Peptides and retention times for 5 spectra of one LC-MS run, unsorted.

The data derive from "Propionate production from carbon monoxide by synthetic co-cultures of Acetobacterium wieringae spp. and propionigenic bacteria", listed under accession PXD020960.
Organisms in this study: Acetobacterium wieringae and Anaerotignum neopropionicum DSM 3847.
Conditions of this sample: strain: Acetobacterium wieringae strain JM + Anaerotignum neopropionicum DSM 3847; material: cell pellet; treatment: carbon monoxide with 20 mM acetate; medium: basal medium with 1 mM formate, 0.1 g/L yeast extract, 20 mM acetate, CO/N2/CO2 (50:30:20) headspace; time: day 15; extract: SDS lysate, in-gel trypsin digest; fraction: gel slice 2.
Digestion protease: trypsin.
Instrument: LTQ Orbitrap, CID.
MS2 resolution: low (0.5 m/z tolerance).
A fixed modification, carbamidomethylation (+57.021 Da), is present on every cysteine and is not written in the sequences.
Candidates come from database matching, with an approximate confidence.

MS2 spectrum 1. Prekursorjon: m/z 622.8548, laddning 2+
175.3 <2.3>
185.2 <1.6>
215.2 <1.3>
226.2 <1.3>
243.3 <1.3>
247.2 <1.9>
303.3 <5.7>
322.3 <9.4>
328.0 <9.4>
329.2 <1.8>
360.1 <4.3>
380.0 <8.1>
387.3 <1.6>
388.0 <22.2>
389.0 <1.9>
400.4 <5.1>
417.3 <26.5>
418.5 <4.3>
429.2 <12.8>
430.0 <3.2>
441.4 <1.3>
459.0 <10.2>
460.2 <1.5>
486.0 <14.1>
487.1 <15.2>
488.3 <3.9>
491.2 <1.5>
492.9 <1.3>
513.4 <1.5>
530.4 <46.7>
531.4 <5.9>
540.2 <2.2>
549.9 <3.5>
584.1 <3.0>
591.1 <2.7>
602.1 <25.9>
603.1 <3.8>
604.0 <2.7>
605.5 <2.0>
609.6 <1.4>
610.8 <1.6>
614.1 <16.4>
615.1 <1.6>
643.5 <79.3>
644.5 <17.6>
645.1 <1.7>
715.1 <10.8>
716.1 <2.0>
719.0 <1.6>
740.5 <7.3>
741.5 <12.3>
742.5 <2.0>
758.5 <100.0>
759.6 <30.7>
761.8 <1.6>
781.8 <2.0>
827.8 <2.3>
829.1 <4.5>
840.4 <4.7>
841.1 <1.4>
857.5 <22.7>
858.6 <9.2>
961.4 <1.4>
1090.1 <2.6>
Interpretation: [-17.0265]-QYLVDLLNKR (99%)
Peak identities:
175.3 <2.3> [y1]
185.2 <1.6> [?]
215.2 <1.3> [?]
226.2 <1.3> [?]
243.3 <1.3> [?]
247.2 <1.9> [?]
303.3 <5.7> [y2]
322.3 <9.4> [y5++]
328.0 <9.4> [?]
329.2 <1.8> [?]
360.1 <4.3> [a3]
380.0 <8.1> [y6++]
387.3 <1.6> [?]
388.0 <22.2> [b3]
389.0 <1.9> [b3 13C]
400.4 <5.1> [y3-NH3]
417.3 <26.5> [y3]
418.5 <4.3> [?]
429.2 <12.8> [y7++]
430.0 <3.2> [?]
441.4 <1.3> [?]
459.0 <10.2> [?]
460.2 <1.5> [?]
486.0 <14.1> [y8++]
487.1 <15.2> [b4]
488.3 <3.9> [b4 13C]
491.2 <1.5> [?]
492.9 <1.3> [?]
513.4 <1.5> [?]
530.4 <46.7> [y4]
531.4 <5.9> [y4 13C]
540.2 <2.2> [?]
549.9 <3.5> [?]
584.1 <3.0> [b5-H2O]
591.1 <2.7> [?]
602.1 <25.9> [b5]
603.1 <3.8> [b5 13C]
604.0 <2.7> [?]
605.5 <2.0> [?]
609.6 <1.4> [?]
610.8 <1.6> [?]
614.1 <16.4> [precursor-H2O++]
615.1 <1.6> [?]
643.5 <79.3> [y5]
644.5 <17.6> [y5 13C]
645.1 <1.7> [?]
715.1 <10.8> [b6]
716.1 <2.0> [b6 13C]
719.0 <1.6> [?]
740.5 <7.3> [y6-H2O]
741.5 <12.3> [y6-NH3]
742.5 <2.0> [y6-NH3 13C]
758.5 <100.0> [y6]
759.6 <30.7> [y6 13C]
761.8 <1.6> [?]
781.8 <2.0> [?]
827.8 <2.3> [?]
829.1 <4.5> [?]
840.4 <4.7> [y7-NH3]
841.1 <1.4> [?]
857.5 <22.7> [y7]
858.6 <9.2> [y7 13C]
961.4 <1.4> [?]
1090.1 <2.6> [?]
Eluted at 45.2 min

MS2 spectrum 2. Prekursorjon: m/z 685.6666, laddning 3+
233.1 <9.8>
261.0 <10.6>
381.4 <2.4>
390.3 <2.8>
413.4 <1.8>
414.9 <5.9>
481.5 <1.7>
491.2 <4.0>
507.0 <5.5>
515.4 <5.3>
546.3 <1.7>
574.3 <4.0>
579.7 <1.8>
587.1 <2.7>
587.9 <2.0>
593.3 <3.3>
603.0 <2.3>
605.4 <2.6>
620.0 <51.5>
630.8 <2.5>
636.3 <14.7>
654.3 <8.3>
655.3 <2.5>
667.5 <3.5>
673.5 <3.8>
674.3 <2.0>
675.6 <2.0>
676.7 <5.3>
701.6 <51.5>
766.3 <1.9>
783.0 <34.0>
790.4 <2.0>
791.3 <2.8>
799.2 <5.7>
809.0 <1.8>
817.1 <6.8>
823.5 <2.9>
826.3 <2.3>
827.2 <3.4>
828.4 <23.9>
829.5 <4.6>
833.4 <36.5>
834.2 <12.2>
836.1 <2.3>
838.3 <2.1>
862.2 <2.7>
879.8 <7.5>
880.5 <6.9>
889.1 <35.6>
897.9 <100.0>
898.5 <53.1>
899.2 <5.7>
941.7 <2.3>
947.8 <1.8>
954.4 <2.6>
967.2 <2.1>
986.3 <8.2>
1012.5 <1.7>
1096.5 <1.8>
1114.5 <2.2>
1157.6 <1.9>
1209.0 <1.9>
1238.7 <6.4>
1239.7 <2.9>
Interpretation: FIETYYPEAIPHLSSCK (99%)
Peak identities:
233.1 <9.8> [a2]
261.0 <10.6> [b2]
381.4 <2.4> [?]
390.3 <2.8> [b3]
413.4 <1.8> [?]
414.9 <5.9> [y7++]
481.5 <1.7> [?]
491.2 <4.0> [b4]
507.0 <5.5> [y9++]
515.4 <5.3> [?]
546.3 <1.7> [?]
574.3 <4.0> [?]
579.7 <1.8> [?]
587.1 <2.7> [?]
587.9 <2.0> [?]
593.3 <3.3> [?]
603.0 <2.3> [?]
605.4 <2.6> [b10-H2O++]
620.0 <51.5> [y11++]
630.8 <2.5> [?]
636.3 <14.7> [b5-H2O]
654.3 <8.3> [b5]
655.3 <2.5> [b5 13C]
667.5 <3.5> [?]
673.5 <3.8> [?]
674.3 <2.0> [?]
675.6 <2.0> [?]
676.7 <5.3> [?]
701.6 <51.5> [y12++]
766.3 <1.9> [?]
783.0 <34.0> [y13++]
790.4 <2.0> [?]
791.3 <2.8> [?]
799.2 <5.7> [b6-H2O]
809.0 <1.8> [?]
817.1 <6.8> [?]
823.5 <2.9> [?]
826.3 <2.3> [?]
827.2 <3.4> [?]
828.4 <23.9> [y7]
829.5 <4.6> [y7 13C]
833.4 <36.5> [y14++]
834.2 <12.2> [?]
836.1 <2.3> [?]
838.3 <2.1> [?]
862.2 <2.7> [?]
879.8 <7.5> [?]
880.5 <6.9> [?]
889.1 <35.6> [y15-H2O++]
897.9 <100.0> [y15++]
898.5 <53.1> [?]
899.2 <5.7> [?]
941.7 <2.3> [?]
947.8 <1.8> [?]
954.4 <2.6> [y16++]
967.2 <2.1> [?]
986.3 <8.2> [?]
1012.5 <1.7> [y9]
1096.5 <1.8> [?]
1114.5 <2.2> [b9]
1157.6 <1.9> [?]
1209.0 <1.9> [?]
1238.7 <6.4> [y11]
1239.7 <2.9> [y11 13C]
Eluted at 35.1 min

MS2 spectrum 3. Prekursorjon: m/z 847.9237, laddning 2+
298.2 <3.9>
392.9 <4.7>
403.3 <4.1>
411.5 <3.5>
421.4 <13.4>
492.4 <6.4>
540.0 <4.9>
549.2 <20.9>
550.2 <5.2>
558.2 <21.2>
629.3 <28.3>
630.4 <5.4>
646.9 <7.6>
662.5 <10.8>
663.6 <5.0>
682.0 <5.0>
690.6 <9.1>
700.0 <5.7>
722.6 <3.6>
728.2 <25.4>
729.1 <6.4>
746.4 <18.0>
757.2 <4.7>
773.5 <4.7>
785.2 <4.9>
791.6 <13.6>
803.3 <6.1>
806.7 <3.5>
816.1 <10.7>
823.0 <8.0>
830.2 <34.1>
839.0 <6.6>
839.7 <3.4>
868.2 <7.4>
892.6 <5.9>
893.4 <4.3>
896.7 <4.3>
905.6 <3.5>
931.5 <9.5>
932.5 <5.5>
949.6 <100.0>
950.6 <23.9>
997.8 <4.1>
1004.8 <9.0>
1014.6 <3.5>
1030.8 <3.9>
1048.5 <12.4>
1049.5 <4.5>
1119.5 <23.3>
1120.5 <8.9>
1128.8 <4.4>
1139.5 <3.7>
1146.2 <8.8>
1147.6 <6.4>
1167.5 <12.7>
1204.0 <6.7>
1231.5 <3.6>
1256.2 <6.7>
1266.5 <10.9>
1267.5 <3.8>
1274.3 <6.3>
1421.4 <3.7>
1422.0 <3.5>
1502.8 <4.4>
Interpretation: EGELM[+15.9949]AVGTEIGAFVR (99%)
Peak identities:
298.2 <3.9> [b3-H2O]
392.9 <4.7> [?]
403.3 <4.1> [y3-H2O]
411.5 <3.5> [?]
421.4 <13.4> [y3]
492.4 <6.4> [y4]
540.0 <4.9> [?]
549.2 <20.9> [y5]
550.2 <5.2> [y5 13C]
558.2 <21.2> [b5-H2O]
629.3 <28.3> [b6-H2O]
630.4 <5.4> [b6-H2O 13C]
646.9 <7.6> [?]
662.5 <10.8> [y6]
663.6 <5.0> [y6 13C]
682.0 <5.0> [?]
690.6 <9.1> [y13++]
700.0 <5.7> [?]
722.6 <3.6> [?]
728.2 <25.4> [b7-H2O]
729.1 <6.4> [b7-H2O 13C]
746.4 <18.0> [b7]
757.2 <4.7> [?]
773.5 <4.7> [y7-H2O]
785.2 <4.9> [b8-H2O]
791.6 <13.6> [y7]
803.3 <6.1> [b8]
806.7 <3.5> [?]
816.1 <10.7> [?]
823.0 <8.0> [?]
830.2 <34.1> [?]
839.0 <6.6> [precursor-H2O++]
839.7 <3.4> [?]
868.2 <7.4> [?]
892.6 <5.9> [y8]
893.4 <4.3> [y8 13C]
896.7 <4.3> [?]
905.6 <3.5> [?]
931.5 <9.5> [y9-H2O]
932.5 <5.5> [?]
949.6 <100.0> [y9]
950.6 <23.9> [y9 13C]
997.8 <4.1> [?]
1004.8 <9.0> [?]
1014.6 <3.5> [?]
1030.8 <3.9> [?]
1048.5 <12.4> [y10]
1049.5 <4.5> [y10 13C]
1119.5 <23.3> [y11]
1120.5 <8.9> [y11 13C]
1128.8 <4.4> [?]
1139.5 <3.7> [?]
1146.2 <8.8> [?]
1147.6 <6.4> [?]
1167.5 <12.7> [?]
1204.0 <6.7> [?]
1231.5 <3.6> [?]
1256.2 <6.7> [?]
1266.5 <10.9> [y12]
1267.5 <3.8> [y12 13C]
1274.3 <6.3> [?]
1421.4 <3.7> [b14]
1422.0 <3.5> [?]
1502.8 <4.4> [b15-H2O]
Eluted at 45.0 min

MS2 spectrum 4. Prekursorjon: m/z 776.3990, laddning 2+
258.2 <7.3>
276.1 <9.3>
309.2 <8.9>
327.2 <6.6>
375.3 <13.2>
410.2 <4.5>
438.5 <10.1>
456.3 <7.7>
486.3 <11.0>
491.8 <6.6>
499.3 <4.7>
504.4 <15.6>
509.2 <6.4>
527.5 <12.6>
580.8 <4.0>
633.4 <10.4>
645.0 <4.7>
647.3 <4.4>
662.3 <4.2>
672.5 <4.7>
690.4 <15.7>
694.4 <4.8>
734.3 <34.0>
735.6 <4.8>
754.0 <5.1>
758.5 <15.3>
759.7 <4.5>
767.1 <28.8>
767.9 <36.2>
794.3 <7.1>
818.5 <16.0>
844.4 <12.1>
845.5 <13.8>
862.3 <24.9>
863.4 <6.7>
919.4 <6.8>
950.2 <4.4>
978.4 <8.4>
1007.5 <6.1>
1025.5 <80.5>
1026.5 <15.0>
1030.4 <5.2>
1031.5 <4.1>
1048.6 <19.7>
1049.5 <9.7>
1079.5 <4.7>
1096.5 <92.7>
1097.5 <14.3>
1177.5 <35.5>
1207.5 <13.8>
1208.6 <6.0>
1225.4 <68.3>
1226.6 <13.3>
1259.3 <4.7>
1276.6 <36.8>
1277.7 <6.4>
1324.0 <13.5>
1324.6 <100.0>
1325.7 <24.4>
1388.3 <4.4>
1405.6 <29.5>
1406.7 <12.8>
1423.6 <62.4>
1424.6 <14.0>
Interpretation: KVVEAYQTEEVEK (99%)
Peak identities:
258.2 <7.3> [y2-H2O]
276.1 <9.3> [y2]
309.2 <8.9> [b3-H2O]
327.2 <6.6> [b3]
375.3 <13.2> [y3]
410.2 <4.5> [?]
438.5 <10.1> [?]
456.3 <7.7> [b4]
486.3 <11.0> [y4-H2O]
491.8 <6.6> [?]
499.3 <4.7> [a5]
504.4 <15.6> [y4 or y8-H2O++]
509.2 <6.4> [b5-H2O]
527.5 <12.6> [b5]
580.8 <4.0> [?]
633.4 <10.4> [y5]
645.0 <4.7> [?]
647.3 <4.4> [?]
662.3 <4.2> [a6]
672.5 <4.7> [b6-H2O]
690.4 <15.7> [b6]
694.4 <4.8> [?]
734.3 <34.0> [y6]
735.6 <4.8> [?]
754.0 <5.1> [?]
758.5 <15.3> [?]
759.7 <4.5> [?]
767.1 <28.8> [precursor-H2O++]
767.9 <36.2> [?]
794.3 <7.1> [?]
818.5 <16.0> [b7]
844.4 <12.1> [y7-H2O]
845.5 <13.8> [?]
862.3 <24.9> [y7]
863.4 <6.7> [y7 13C]
919.4 <6.8> [b8]
950.2 <4.4> [?]
978.4 <8.4> [?]
1007.5 <6.1> [y8-H2O]
1025.5 <80.5> [y8]
1026.5 <15.0> [y8 13C]
1030.4 <5.2> [b9-H2O]
1031.5 <4.1> [?]
1048.6 <19.7> [b9]
1049.5 <9.7> [b9 13C]
1079.5 <4.7> [y9-NH3]
1096.5 <92.7> [y9]
1097.5 <14.3> [y9 13C]
1177.5 <35.5> [b10]
1207.5 <13.8> [y10-H2O]
1208.6 <6.0> [y10-H2O 13C]
1225.4 <68.3> [y10]
1226.6 <13.3> [?]
1259.3 <4.7> [?]
1276.6 <36.8> [b11]
1277.7 <6.4> [b11 13C]
1324.0 <13.5> [?]
1324.6 <100.0> [y11]
1325.7 <24.4> [y11 13C]
1388.3 <4.4> [?]
1405.6 <29.5> [b12]
1406.7 <12.8> [?]
1423.6 <62.4> [y12]
1424.6 <14.0> [y12 13C]
Eluted at 16.0 min

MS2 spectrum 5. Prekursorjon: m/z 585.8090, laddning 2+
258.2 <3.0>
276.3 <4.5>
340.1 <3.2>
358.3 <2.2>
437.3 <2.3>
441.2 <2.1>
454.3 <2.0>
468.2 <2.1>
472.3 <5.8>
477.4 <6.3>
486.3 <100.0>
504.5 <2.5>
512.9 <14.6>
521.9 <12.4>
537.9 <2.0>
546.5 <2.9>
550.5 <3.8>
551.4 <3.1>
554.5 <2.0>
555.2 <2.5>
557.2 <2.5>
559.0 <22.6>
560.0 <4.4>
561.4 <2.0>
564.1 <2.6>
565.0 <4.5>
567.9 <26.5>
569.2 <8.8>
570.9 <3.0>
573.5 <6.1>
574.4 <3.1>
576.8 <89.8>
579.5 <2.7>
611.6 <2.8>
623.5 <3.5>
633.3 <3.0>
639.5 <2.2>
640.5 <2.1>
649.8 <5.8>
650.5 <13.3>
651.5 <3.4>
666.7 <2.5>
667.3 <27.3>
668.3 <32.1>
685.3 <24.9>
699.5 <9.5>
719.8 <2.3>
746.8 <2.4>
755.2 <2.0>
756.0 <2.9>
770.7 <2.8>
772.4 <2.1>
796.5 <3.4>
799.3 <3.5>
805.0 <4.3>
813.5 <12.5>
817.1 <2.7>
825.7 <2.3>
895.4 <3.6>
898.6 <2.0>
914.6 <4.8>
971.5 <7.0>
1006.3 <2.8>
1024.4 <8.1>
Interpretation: AGAGTNNVPIEK (99%)
Peak identities:
258.2 <3.0> [y2-H2O]
276.3 <4.5> [y2]
340.1 <3.2> [b5-H2O]
358.3 <2.2> [b5]
437.3 <2.3> [?]
441.2 <2.1> [?]
454.3 <2.0> [b6-H2O]
468.2 <2.1> [?]
472.3 <5.8> [b6]
477.4 <6.3> [?]
486.3 <100.0> [y4]
504.5 <2.5> [?]
512.9 <14.6> [y10-H2O++]
521.9 <12.4> [y10++]
537.9 <2.0> [?]
546.5 <2.9> [?]
550.5 <3.8> [?]
551.4 <3.1> [?]
554.5 <2.0> [?]
555.2 <2.5> [?]
557.2 <2.5> [?]
559.0 <22.6> [?]
560.0 <4.4> [?]
561.4 <2.0> [?]
564.1 <2.6> [?]
565.0 <4.5> [?]
567.9 <26.5> [?]
569.2 <8.8> [?]
570.9 <3.0> [?]
573.5 <6.1> [?]
574.4 <3.1> [?]
576.8 <89.8> [precursor-H2O++]
579.5 <2.7> [?]
611.6 <2.8> [?]
623.5 <3.5> [?]
633.3 <3.0> [?]
639.5 <2.2> [?]
640.5 <2.1> [?]
649.8 <5.8> [?]
650.5 <13.3> [?]
651.5 <3.4> [?]
666.7 <2.5> [?]
667.3 <27.3> [b8-H2O]
668.3 <32.1> [b8-NH3]
685.3 <24.9> [b8]
699.5 <9.5> [y6]
719.8 <2.3> [?]
746.8 <2.4> [?]
755.2 <2.0> [?]
756.0 <2.9> [?]
770.7 <2.8> [?]
772.4 <2.1> [?]
796.5 <3.4> [y7-NH3]
799.3 <3.5> [?]
805.0 <4.3> [?]
813.5 <12.5> [y7]
817.1 <2.7> [?]
825.7 <2.3> [?]
895.4 <3.6> [b10]
898.6 <2.0> [?]
914.6 <4.8> [y8]
971.5 <7.0> [y9]
1006.3 <2.8> [?]
1024.4 <8.1> [b11]
Eluted at 15.1 min